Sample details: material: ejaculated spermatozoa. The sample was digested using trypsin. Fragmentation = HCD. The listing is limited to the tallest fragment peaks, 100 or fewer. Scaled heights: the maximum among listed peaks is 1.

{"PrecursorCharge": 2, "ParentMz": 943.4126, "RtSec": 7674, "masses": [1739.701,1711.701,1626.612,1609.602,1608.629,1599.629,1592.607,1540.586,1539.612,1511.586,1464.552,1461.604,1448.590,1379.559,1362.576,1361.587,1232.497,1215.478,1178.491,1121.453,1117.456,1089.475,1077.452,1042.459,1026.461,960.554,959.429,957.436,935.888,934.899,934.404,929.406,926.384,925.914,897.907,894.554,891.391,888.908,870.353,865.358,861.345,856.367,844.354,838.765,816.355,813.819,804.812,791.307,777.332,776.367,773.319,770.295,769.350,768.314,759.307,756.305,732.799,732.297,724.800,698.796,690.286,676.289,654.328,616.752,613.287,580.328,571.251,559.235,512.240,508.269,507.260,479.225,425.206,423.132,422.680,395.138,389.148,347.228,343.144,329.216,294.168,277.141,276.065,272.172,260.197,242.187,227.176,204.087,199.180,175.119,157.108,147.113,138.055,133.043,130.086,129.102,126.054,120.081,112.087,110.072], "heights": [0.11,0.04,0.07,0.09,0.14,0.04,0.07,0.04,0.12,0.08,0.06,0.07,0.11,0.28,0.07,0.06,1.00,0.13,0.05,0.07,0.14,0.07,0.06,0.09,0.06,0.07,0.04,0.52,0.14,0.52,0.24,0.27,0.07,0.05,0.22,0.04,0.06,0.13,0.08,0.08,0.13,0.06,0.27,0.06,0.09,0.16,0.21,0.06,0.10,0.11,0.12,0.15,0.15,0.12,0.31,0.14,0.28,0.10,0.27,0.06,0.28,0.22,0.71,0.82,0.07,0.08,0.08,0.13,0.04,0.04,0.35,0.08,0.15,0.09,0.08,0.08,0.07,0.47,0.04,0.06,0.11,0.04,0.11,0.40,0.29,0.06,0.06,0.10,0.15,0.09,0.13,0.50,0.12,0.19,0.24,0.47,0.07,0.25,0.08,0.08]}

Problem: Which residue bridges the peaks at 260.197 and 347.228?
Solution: Measured gap 87.031 versus residue mass 87.032: a match to serine (S).

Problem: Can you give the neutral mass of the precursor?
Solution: 1884.811 Da, found by subtracting 1.00728 from the m/z and multiplying the difference by 2.

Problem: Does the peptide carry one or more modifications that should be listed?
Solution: Affirmative: carbamidomethylation on C6, carbamidomethylation on C9 and carbamidomethylation on C12.

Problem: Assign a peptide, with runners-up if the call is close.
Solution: RHMSTC(cam)ALC(cam)DFC(cam)SLK [very strong, 99%]

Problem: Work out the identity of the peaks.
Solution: immonium H at 110.072, immonium R-NH3 at 112.087, immonium F at 120.081, y1-H2O at 129.102, y1-NH3 at 130.086, immonium C(cam) at 133.043, y1 at 147.113, y2-H2O at 242.187, y2 at 260.197, int(C(cam)D) at 276.065, b2-NH3 at 277.141, b2 at 294.168, y3-H2O at 329.216, y3 at 347.228, int(LC(cam)D) at 389.148, int(FC(cam)S) at 395.138, b7++ at 422.680, int(C(cam)DF) at 423.132, b3 at 425.206, b8++ at 479.225, y4 at 507.260, b4 at 512.240, b9++ at 559.235, b5 at 613.287, b10++ at 616.752, y5 at 654.328, b11++ at 690.286, b6-NH3 at 756.305, y6 at 769.350, b12++ at 770.295, b6 at 773.319, b13-H2O++ at 804.812, b13++ at 813.819, a7 at 816.355, b7 at 844.354, y14-H2O++ at 856.367, b14-H2O++ at 861.345, y14++ at 865.358, b14++ at 870.353, precursor-H2O++ at 934.404, precursor-NH3++ at 934.899, b8 at 957.436, y8 at 1042.459, a9 at 1089.475, b9 at 1117.456, b10-NH3 at 1215.478, b10 at 1232.497, b11 at 1379.559, y12 at 1461.604, b12 at 1539.612, b13-H2O at 1608.629, b13-NH3 at 1609.602, b13 at 1626.612, y14-H2O at 1711.701, b14 at 1739.701